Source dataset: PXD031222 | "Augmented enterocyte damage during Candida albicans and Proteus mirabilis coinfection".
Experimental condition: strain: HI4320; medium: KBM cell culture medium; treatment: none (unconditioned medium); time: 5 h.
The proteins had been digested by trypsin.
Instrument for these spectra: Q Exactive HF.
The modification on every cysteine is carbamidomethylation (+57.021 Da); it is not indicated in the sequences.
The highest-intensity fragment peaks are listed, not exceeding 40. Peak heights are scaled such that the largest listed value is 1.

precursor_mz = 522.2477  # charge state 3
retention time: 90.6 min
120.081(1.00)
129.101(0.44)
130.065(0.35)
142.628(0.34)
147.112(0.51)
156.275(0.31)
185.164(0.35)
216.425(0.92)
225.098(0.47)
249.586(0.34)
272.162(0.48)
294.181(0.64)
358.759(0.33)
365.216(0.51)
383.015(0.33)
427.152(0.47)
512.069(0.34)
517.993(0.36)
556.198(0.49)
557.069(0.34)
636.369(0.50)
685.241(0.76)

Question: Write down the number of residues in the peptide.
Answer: Its length is 14 residues.

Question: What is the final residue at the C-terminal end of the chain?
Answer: K (lysine).

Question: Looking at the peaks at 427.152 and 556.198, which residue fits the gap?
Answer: Difference 129.046, in line with glutamate (E) (residue mass 129.043).

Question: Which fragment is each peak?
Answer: 147.11 y1 +K; 294.18 y2 +F; 365.22 y3 +A; 636.37 y6 +SAL; 225.10 b2 +HS; 427.15 b4 +SD; 556.20 b5 +E; 685.24 b6 +E; 129.10 y1-18; 272.16 SAL internal; 120.08 immonium F

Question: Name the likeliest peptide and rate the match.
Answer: HSSDEEPFSALAFK
Match confidence: 99%